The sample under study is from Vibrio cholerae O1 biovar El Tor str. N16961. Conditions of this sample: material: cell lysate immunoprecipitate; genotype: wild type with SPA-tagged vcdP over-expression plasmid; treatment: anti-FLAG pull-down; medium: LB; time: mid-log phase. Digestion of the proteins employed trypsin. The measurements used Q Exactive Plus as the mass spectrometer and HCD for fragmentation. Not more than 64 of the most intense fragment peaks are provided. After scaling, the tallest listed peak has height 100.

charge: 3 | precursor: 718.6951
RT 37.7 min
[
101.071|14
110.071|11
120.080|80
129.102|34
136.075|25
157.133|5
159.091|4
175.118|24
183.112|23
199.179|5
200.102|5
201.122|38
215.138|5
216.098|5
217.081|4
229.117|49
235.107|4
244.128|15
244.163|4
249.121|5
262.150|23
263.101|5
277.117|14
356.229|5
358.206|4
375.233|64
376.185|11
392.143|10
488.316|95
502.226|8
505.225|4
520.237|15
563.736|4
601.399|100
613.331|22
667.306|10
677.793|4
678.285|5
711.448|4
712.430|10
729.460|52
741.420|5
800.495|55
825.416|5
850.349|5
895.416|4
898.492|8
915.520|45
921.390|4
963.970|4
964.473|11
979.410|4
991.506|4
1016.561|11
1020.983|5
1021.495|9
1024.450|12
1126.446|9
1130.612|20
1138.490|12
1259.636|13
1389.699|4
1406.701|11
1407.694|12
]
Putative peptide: LDFEDKFENTDAQLILSR, near certain, 99%
Modified residues: none
Molecular formula: C95H148N24O33
Intensity explained: 80%
Protein match: Bifunctional protein HldE (hldE, A5F5J2)
Taxon: Vibrio cholerae
Precursor neutral mass: 2153.063 Da
Residues the ladder does not order: D5-K6
Fragment matches:
[
101.071|14 (immonium Q)
110.071|11 (none)
120.080|80 (immonium F)
129.102|34 (none)
136.075|25 (none)
157.133|5 (none)
159.091|4 (none)
175.118|24 (y1)
183.112|23 (none)
199.179|5 (none)
200.102|5 (int(AQ))
201.122|38 (a2)
215.138|5 (none)
216.098|5 (int(NT))
217.081|4 (int(TD))
229.117|49 (b2)
235.107|4 (int(DF-CO))
244.128|15 (int(DK))
244.163|4 (none)
249.121|5 (int(FE-CO))
262.150|23 (y2)
263.101|5 (int(DF))
277.117|14 (int(FE))
356.229|5 (y6-H2O++)
358.206|4 (y3-NH3)
375.233|64 (y3)
376.185|11 (b3)
392.143|10 (int(DFE))
488.316|95 (y4)
502.226|8 (none)
505.225|4 (b4)
520.237|15 (int(FEDK))
563.736|4 (none)
601.399|100 (y5)
613.331|22 (none)
667.306|10 (none)
677.793|4 (b11++)
678.285|5 (none)
711.448|4 (y6-H2O)
712.430|10 (y6-NH3)
729.460|52 (y6)
741.420|5 (none)
800.495|55 (y7)
825.416|5 (y14++)
850.349|5 (none)
895.416|4 (b7)
898.492|8 (y8-NH3)
915.520|45 (y8)
921.390|4 (none)
963.970|4 (none)
964.473|11 (none)
979.410|4 (none)
991.506|4 (none)
1016.561|11 (y9)
1020.983|5 (y17++)
1021.495|9 (none)
1024.450|12 (b8)
1126.446|9 (none)
1130.612|20 (y10)
1138.490|12 (b9)
1259.636|13 (y11)
1389.699|4 (y12-NH3)
1406.701|11 (y12)
1407.694|12 (y12 isotope)
]